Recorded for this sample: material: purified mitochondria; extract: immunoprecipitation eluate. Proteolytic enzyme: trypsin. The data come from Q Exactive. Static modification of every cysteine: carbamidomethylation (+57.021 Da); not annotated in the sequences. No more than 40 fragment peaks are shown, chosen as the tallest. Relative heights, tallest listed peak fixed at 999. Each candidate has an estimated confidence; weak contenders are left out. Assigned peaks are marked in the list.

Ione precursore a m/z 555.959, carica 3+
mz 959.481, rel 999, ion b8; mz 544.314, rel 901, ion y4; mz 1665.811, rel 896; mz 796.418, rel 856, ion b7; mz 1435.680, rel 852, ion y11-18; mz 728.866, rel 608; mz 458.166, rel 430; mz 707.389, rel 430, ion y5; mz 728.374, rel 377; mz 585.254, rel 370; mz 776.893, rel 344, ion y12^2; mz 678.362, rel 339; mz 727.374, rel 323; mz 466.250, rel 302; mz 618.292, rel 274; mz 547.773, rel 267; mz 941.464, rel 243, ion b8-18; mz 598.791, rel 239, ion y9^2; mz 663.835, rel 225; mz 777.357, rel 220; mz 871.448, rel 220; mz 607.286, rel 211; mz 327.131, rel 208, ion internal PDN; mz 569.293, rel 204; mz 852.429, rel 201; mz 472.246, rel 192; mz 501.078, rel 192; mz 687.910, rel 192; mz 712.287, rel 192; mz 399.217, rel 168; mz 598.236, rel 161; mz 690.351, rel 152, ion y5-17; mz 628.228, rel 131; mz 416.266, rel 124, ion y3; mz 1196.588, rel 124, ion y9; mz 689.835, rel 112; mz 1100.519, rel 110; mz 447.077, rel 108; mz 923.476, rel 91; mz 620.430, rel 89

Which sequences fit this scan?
{"IVEKPDNYYQIQR": "almost certain, 99%"}

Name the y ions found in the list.
y3, y4, y5, y9 and y12.

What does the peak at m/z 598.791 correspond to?
The peak at m/z 598.791 comes from y9^2, that is, the last 9 residues (PDNYYQIQR), charge 2+.

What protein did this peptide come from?
Light-independent protochlorophyllide reductase subunit N (chlN, A0A218N898), residues 389 to 401.

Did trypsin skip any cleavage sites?
No missed cleavages.